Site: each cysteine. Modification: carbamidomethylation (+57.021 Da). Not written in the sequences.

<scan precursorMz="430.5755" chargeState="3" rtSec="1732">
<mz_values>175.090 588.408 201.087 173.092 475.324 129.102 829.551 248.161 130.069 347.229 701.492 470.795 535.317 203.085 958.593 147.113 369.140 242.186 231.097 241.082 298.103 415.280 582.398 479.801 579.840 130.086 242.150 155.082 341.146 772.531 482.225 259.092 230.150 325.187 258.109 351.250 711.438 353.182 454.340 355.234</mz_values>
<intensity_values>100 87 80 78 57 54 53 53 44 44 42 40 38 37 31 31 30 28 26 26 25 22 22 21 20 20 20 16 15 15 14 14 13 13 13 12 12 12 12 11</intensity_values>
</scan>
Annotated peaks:
- 147.113: y1 +K
- 248.161: y2 +T
- 347.229: y3 +V
- 475.324: y4 +K
- 588.408: y5 +L
- 701.492: y6 +I
- 351.250: y6++
- 772.531: y7 +A
- 829.551: y8 +G
- 415.280: y8++
- 958.593: y9 +E
- 479.801: y9++
- 579.840: y11++ +AE
- 203.085: b2 +MA
- 129.102: y1-H2O
- 130.086: y1-NH3
- 230.150: y2-H2O
- 470.795: y9-H2O++
- 535.317: y10-H2O++
- 175.090: a2
- 173.092: int. AE-CO
- 201.087: int. AE
- 231.097: int. EE-CO
- 241.082: int. EE-H2O
- 242.150: int. GAI
- 242.186: int. LK
- 258.109: int. EGA
- 259.092: int. EE
- 355.234: int. GAIL
- 454.340: int. ILKV
Sequence: MAEEGAILKVTK - 0.99
Elemental formula: C56H100N14O18S; Monoisotopic mass: 1288.7061 Da; Bond coverage: 11 of 11; Precursor neutral mass: 1288.705 Da

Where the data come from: Sample conditions: run type: standard. MS/MS fragmentation: HCD. These are synthetic peptides, not a digest.